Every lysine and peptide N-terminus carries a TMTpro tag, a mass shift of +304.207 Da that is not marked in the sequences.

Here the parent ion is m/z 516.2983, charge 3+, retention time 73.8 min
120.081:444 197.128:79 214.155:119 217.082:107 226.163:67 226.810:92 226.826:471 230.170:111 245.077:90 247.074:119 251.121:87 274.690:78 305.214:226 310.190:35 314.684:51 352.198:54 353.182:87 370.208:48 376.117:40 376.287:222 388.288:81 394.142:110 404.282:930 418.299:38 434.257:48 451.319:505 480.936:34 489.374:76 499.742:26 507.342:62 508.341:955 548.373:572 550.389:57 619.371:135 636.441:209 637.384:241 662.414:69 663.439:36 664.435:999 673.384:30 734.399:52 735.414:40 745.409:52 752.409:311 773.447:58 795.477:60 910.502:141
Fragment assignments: y1 (451.319); y1(2+) (226.163); y2 (508.341); y3 (637.384); y4 (752.409); b1 (404.282); b3 (664.435); b4 (795.477); b5 (910.502); y3-H2O (619.371); y3-H2O(2+) (310.190); y4-H2O (734.399); a1 (376.287); a2 (489.374); a3 (636.441); int DE-CO (217.082); int DE (245.077); int MD (247.074); int MDE (376.117); int FMD (394.142); immonium F (120.081); whole tag (305.214)
Proposed peptide: VIFMDEGK - 99%
Modified residues: only the fixed ones
Molecular formula: C58[13C]14H117N11[15N]4O19S
Monoisotopic mass: 1545.8722 Da
Precursor mass error: +0.6 ppm
Explained intensity: 71%
Bond coverage: 6 of 7
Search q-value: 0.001
Measured neutral mass: 1545.873 Da
Order not shown by the fragments: I2-F3

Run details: The digesting enzyme was trypsin. For these measurements the instrument was Orbitrap Fusion Lumos.